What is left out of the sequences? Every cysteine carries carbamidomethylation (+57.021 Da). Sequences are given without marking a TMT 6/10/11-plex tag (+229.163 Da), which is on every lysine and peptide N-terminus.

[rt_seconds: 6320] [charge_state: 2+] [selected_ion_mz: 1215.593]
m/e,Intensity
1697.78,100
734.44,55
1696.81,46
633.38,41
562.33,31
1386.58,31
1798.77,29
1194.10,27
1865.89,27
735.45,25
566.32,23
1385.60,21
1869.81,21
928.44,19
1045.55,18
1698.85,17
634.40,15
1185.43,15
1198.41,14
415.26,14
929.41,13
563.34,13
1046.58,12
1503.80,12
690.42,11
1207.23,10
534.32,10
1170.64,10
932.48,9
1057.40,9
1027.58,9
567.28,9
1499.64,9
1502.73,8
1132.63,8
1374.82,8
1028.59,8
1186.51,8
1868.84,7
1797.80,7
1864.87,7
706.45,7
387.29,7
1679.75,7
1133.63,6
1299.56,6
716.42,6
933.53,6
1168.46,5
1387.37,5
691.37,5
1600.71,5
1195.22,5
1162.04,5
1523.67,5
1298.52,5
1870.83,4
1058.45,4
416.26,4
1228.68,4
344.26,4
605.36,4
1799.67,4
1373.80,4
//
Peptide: NAFATPTISLQESCDYLDR (0.99)
Cleavages seen: 12 of 18 | Measured neutral mass: 2429.171 Da
Peak assignments:
- 566.32: y4
- 928.44: y7 +SCD
- 1057.40: y8 +E
- 1185.43: y9 +Q
- 1298.52: y10 +L
- 1385.60: y11 +S
- 1696.81: y14 +PTI
- 1797.80: y15 +T
- 1868.84: y16 +A
- 344.26: b1 +N
- 415.26: b2 +A
- 562.33: b3 +F
- 633.38: b4 +A
- 734.44: b5 +T
- 932.48: b7 +PT
- 1045.55: b8 +I
- 1132.63: b9 +S
- 1373.80: b11 +LQ
- 1502.73: b12 +E
- 1864.87: b15 +SCD
- 1168.46: y9-NH3
- 1679.75: y14-NH3
- 716.42: b5-H2O
- 1027.58: b8-H2O
- 1228.68: b10-NH3
- 387.29: a2
- 534.32: a3
- 605.36: a4
- 706.45: a5
- 416.26: b2 isotope
- 563.34: b3 isotope
- 567.28: y4 isotope
- 634.40: b4 isotope
- 735.45: b5 isotope
- 929.41: y7 isotope
- 933.53: b7 isotope
- 1046.58: b8 isotope
- 1058.45: y8 isotope
- 1133.63: b9 isotope
- 1186.51: y9 isotope

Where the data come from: The biological source of the sample is Homo sapiens. Experimental condition: fraction: 2. Proteins were cut into peptides with trypsin. MS2 spectra: CID, acquired on Orbitrap Fusion Lumos. Fragment m/z values are accurate only to about 0.5.